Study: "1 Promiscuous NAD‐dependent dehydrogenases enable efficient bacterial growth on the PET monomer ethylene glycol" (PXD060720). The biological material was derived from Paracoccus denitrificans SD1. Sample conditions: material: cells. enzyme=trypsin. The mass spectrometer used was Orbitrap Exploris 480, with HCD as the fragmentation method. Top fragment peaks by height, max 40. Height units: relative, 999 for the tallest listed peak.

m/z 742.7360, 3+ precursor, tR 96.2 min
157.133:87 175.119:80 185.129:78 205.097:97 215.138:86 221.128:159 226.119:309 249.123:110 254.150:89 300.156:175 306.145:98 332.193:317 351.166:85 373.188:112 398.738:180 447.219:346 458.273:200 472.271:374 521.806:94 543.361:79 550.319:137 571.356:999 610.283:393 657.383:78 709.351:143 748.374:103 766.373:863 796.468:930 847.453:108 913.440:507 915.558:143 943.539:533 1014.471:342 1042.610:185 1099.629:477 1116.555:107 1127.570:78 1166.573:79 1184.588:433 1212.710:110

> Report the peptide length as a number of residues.
Number of residues: 20.

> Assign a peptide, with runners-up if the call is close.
{"RSTILPQFVGLTFGVYN[Deamidated]GQK": 0.99}

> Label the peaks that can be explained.
205.097 is int. FG, 215.138 is int. TI, 221.128 is b4-NH3++, 226.119 is int. PQ, 249.123 is int. TF, 306.145 is int. TFG, 332.193 is y3, 373.188 is int. PQF, 398.738 is b7++, 447.219 is y4, 458.273 is b4, 472.271 is b8++, 521.806 is b9++, 543.361 is a5, 550.319 is b10++, 571.356 is b5, 610.283 is y5, 657.383 is b12++, 709.351 is y6, 766.373 is y7, 796.468 is b7, 913.440 is y8, 943.539 is b8, 1042.610 is b9, 1099.629 is b10, 1127.570 is y10, 1184.588 is y11, 1212.710 is b11

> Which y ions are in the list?
y3, y4, y5, y6, y7, y8, y10 and y11.

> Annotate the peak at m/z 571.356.
The peak at m/z 571.356 is the ion b5, which here means the first 5 residues (RSTIL), charge 1+.